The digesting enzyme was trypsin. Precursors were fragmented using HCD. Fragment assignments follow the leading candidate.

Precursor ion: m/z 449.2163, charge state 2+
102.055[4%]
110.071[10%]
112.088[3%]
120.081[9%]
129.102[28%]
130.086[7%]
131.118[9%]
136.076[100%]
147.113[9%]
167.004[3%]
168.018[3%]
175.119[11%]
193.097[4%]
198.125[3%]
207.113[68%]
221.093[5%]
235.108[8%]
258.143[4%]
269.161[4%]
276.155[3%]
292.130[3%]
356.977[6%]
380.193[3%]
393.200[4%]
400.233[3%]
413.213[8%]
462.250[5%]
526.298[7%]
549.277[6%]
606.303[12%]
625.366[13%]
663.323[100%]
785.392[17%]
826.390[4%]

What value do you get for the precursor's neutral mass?
First m/z − 1.00728, then × 2: 896.418 Da.

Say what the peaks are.
175.119	y1 +R
462.250	y4 +ICA
606.303	y6 +GS
663.323	y7 +G
826.390	y8 +Y
235.108	b2 +AY
292.130	b3 +G
207.113	a2
193.097	int YG-28
221.093	int YG
112.088	R-17 immonium
136.076	Y immonium

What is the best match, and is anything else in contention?
AYGGSICAR
Confidence: 99%
Alternative assignments: none in contention

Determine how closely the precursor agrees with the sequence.
The calculated m/z comes out at 449.2160, for an error of +0.7 ppm.